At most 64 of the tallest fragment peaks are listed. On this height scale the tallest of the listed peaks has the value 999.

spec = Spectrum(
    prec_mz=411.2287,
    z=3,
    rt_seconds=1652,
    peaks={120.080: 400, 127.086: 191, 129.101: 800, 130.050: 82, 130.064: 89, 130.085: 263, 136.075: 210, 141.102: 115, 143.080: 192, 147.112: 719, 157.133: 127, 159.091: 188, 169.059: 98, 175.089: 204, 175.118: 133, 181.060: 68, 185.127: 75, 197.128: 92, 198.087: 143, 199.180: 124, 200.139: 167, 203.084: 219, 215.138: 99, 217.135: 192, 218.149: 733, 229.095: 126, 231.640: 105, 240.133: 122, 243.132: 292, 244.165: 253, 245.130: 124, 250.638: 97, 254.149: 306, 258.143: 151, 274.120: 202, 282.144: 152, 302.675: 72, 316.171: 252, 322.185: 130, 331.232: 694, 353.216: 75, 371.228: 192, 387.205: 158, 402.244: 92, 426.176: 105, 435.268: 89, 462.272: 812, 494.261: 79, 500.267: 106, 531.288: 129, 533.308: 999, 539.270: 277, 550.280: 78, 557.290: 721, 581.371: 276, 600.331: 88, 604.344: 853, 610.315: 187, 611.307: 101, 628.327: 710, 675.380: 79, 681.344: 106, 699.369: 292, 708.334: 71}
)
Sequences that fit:
#1 KELEGAAAMLAK [0.99]
Modified residues: none
Molecular formula: C53H94N14O17S
Calculated mass: 1230.6642 Da
Precursor error: +0.1 ppm
Explained intensity: 71%
Cleavages seen: 10 of 11
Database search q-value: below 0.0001
Source protein: Tetratricopeptide SHNi-TPR domain-containing protein (nasp-2, O17687)
Protein's organism: Caenorhabditis elegans
Neutral mass: 1230.664 Da
Residues the ladder does not order: K1-E2
Fragment assignments:
147.11 → y1
218.15 → y2
331.23 → y3
462.27 → y4
231.64 → y4^2
533.31 → y5
604.34 → y6
302.68 → y6^2
675.38 → y7
258.14 → b2
371.23 → b3
500.27 → b4
250.64 → b4^2
557.29 → b5
628.33 → b6
699.37 → b7
129.10 → y1-H2O
130.09 → y1-NH3
200.14 → y2-H2O
240.13 → b2-H2O
353.22 → b3-H2O
610.32 → b6-H2O
600.33 → a6
143.08 → int(AA)
157.13 → int(LA-CO)
175.09 → int(AM-CO)
185.13 → int(LA)
203.08 → int(AM)
215.14 → int(EL-CO)
217.14 → int(ML-CO)
243.13 → int(EL)
245.13 → int(ML)
274.12 → int(AAM)
387.21 → int(AAML)

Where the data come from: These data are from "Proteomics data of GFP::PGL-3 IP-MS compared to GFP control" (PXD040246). The sample under study is from Caenorhabditis elegans. Experimental condition: material: embryos; treatment: heat stress (26 °C); extract: GFP-Trap immunoprecipitation. Enzyme used for proteolysis: trypsin. Fragment spectra were generated by HCD and measured on Orbitrap Exploris 480.